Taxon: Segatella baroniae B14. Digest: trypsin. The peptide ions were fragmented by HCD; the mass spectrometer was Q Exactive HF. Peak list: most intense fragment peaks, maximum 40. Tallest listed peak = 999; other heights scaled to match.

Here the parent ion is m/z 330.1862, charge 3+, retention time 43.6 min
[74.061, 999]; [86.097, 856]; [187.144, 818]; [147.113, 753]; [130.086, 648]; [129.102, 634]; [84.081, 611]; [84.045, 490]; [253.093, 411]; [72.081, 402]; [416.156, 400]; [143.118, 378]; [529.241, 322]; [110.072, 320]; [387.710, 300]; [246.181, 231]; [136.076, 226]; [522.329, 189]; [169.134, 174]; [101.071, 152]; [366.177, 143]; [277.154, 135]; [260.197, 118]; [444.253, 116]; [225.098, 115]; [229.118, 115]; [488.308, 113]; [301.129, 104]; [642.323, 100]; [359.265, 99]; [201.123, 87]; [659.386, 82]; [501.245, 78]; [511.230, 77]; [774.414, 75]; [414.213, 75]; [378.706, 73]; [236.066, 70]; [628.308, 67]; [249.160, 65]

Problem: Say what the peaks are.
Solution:
74.06: y1++
86.10: imm L/I
187.14: a2
147.11: y1
130.09: y1-NH3
129.10: y1-H2O
84.08: imm K-NH3
253.09: internal DH
72.08: imm V
416.16: internal DHY
529.24: internal LDHY
110.07: imm H
387.71: y6++
246.18: y2
136.08: imm Y
522.33: y4
366.18: internal LDH
277.15: internal YL
444.25: y7++
225.10: internal DH-CO
229.12: internal LD
301.13: internal HY
359.27: y3
201.12: internal LD-CO
659.39: y5
774.41: y6
414.21: internal HYL
378.71: y6-H2O++
249.16: internal YL-CO

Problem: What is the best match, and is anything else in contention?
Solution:
* TLDHYLVK - 0.99

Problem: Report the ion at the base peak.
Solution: Peak m/z 74.061 -> y1++: the last residue (K), charge 2+.